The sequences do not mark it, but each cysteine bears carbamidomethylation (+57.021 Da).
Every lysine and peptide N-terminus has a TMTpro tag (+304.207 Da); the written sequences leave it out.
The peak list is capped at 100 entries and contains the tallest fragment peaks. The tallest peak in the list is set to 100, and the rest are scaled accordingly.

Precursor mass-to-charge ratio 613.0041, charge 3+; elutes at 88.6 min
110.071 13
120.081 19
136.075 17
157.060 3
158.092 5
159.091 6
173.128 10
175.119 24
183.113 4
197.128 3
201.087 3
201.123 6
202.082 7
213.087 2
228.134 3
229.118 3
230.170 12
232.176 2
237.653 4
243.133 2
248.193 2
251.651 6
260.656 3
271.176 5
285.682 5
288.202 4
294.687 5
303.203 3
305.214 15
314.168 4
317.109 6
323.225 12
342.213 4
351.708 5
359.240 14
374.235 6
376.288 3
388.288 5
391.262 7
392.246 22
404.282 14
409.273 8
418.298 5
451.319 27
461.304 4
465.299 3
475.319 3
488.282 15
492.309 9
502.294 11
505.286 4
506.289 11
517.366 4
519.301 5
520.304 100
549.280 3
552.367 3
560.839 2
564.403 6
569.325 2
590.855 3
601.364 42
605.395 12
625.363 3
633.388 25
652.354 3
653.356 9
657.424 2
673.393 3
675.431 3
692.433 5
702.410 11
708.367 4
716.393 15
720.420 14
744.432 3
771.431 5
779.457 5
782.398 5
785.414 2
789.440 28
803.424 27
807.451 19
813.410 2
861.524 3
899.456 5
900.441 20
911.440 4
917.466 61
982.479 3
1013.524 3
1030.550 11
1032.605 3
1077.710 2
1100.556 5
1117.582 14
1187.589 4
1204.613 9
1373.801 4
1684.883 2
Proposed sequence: SQISSINSDIEALR (prob. 0.99)
Modifications: only the fixed ones
Elemental formula: C71[13C]7H134N20[15N]2O28
Mass error: -0.5 ppm
Share of listed intensity explained: 66%
Bonds covered: 13 of 13
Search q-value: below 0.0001
Observed mass: 1835.990 Da
Peaks accounted for: 158.092 y1-NH3+, 173.128 int IS-CO, 175.119 y1+, 183.113 int IS-H2O, 201.087 int EA, 201.123 int IS, 202.082 int NS, 228.134 int IN, 229.118 int DI, 243.133 int IE, 271.176 y2-NH3+, 288.202 y2+, 305.214 whole tag, 314.168 int IEA, 317.109 int NSD, 342.213 y3-NH3+, 359.240 y3+, 392.246 b1+, 488.282 y4+, 492.309 a2+, 502.294 b2-H2O+, 520.304 b2+, 601.364 y5+, 605.395 a3+, 633.388 b3+, 702.410 b4-H2O+, 716.393 y6+, 720.420 b4+, 779.457 a5+, 785.414 y7-H2O+, 789.440 b5-H2O+, 803.424 y7+, 807.451 b5+, 899.456 y8-H2O+, 900.441 y8-NH3+, 917.466 y8+, 1013.524 y9-NH3+, 1030.550 y9+, 1100.556 y10-NH3+, 1117.582 y10+, 1187.589 y11-NH3+, 1204.613 y11+

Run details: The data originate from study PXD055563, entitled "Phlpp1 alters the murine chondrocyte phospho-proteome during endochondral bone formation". The sample was obtained from Mus musculus. The sample: material: chondrocytes; extract: total protein (unenriched); fraction: 09. Digestion was done with trypsin. Run on Orbitrap Fusion Lumos.